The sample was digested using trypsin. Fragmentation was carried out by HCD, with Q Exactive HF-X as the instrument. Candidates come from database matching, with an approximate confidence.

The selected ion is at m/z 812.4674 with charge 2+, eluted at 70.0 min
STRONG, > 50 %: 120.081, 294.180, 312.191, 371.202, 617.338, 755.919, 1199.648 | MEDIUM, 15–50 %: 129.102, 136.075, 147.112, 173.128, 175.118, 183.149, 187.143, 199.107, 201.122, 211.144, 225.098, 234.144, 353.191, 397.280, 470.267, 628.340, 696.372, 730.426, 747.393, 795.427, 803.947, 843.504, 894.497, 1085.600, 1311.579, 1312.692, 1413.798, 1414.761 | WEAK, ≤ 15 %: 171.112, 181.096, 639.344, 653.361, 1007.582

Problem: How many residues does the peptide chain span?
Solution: It has 14 residues.

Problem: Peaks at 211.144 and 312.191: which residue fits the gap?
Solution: The interval measures 101.047 and matches threonine (T), residue mass 101.048.

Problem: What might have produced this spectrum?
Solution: LPTINNQLIFVHSK, confident, 99%

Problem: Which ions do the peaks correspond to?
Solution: y3 at 371.202; y5 at 617.338; b3 at 312.191; imm. F at 120.081; y10 at 1199.648; y13²⁺ at 755.919; b3-H2O at 294.180; b2 at 211.144; a2 at 183.149; y2 at 234.144; y1-H2O at 129.102; y6 at 730.426; internal HS at 225.098; y7 at 843.504; y4 at 470.267; internal PT at 199.107; y9 at 1085.600; precursor-NH3²⁺ at 803.947; y1 at 147.112; b8 at 894.497; y3-H2O at 353.191; internal PT-H2O at 181.096; b9 at 1007.582; b6 at 653.361; internal PT-CO at 171.112

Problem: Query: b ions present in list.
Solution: b2, b3, b6, b8 and b9.

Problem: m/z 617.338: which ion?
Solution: The identity of the m/z 617.338 peak is y5: the last 5 residues (FVHSK), charge 1+.